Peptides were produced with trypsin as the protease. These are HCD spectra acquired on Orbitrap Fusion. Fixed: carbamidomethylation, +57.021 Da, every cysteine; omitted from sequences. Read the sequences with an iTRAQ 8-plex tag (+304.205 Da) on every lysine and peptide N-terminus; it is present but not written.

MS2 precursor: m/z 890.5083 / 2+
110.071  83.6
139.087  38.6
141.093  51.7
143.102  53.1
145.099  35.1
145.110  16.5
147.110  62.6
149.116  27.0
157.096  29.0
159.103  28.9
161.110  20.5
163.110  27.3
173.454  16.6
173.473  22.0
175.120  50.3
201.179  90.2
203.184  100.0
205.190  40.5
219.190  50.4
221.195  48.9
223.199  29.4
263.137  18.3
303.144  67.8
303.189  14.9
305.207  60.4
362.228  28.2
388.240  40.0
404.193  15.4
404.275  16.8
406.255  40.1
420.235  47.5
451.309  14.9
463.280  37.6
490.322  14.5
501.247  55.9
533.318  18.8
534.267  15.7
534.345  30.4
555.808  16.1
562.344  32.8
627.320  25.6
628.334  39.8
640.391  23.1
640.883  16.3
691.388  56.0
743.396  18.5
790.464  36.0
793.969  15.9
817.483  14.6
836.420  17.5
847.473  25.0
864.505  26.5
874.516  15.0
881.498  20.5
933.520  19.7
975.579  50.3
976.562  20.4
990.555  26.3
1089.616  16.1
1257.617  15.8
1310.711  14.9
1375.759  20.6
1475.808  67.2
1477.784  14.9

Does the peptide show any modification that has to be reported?
No reportable modification.

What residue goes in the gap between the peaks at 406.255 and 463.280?
A residue mass of 57.021, that of glycine (G), matches the observed gap of 57.025.

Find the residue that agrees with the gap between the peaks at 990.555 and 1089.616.
Difference 99.061, in line with valine (V) (residue mass 99.068).

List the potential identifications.
TGVEVGKPTHF
Assignment confidence: 99%

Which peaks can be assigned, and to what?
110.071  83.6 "H immonium"
139.087  38.6 "unknown"
141.093  51.7 "unknown"
143.102  53.1 "unknown"
145.099  35.1 "unknown"
145.110  16.5 "unknown"
147.110  62.6 "unknown"
149.116  27.0 "unknown"
157.096  29.0 "unknown"
159.103  28.9 "unknown"
161.110  20.5 "unknown"
163.110  27.3 "unknown"
173.454  16.6 "unknown"
173.473  22.0 "unknown"
175.120  50.3 "unknown"
201.179  90.2 "unknown"
203.184  100.0 "unknown"
205.190  40.5 "unknown"
219.190  50.4 "unknown"
221.195  48.9 "unknown"
223.199  29.4 "unknown"
263.137  18.3 "unknown"
303.144  67.8 "y2"
303.189  14.9 "unknown"
305.207  60.4 "unknown"
362.228  28.2 "unknown"
388.240  40.0 "unknown"
404.193  15.4 "y3"
404.275  16.8 "unknown"
406.255  40.1 "b1"
420.235  47.5 "unknown"
451.309  14.9 "unknown"
463.280  37.6 "b2"
490.322  14.5 "unknown"
501.247  55.9 "y4"
533.318  18.8 "unknown"
534.267  15.7 "unknown"
534.345  30.4 "a3"
555.808  16.1 "unknown"
562.344  32.8 "b3"
627.320  25.6 "unknown"
628.334  39.8 "unknown"
640.391  23.1 "b7^2"
640.883  16.3 "unknown"
691.388  56.0 "b4"
743.396  18.5 "unknown"
790.464  36.0 "b5"
793.969  15.9 "unknown"
817.483  14.6 "unknown"
836.420  17.5 "unknown"
847.473  25.0 "b6"
864.505  26.5 "unknown"
874.516  15.0 "unknown"
881.498  20.5 "precursor-H2O^2"
933.520  19.7 "unknown"
975.579  50.3 "unknown"
976.562  20.4 "unknown"
990.555  26.3 "y6"
1089.616  16.1 "y7"
1257.617  15.8 "unknown"
1310.711  14.9 "unknown"
1375.759  20.6 "unknown"
1475.808  67.2 "unknown"
1477.784  14.9 "unknown"

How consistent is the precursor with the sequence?
The error is -6.7 ppm, given a calculated m/z of 890.5143.

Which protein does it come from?
Filamin C (FLNC, A0A8D0QL10), residues 902 to 912; it is shared, with other genes numbering 8.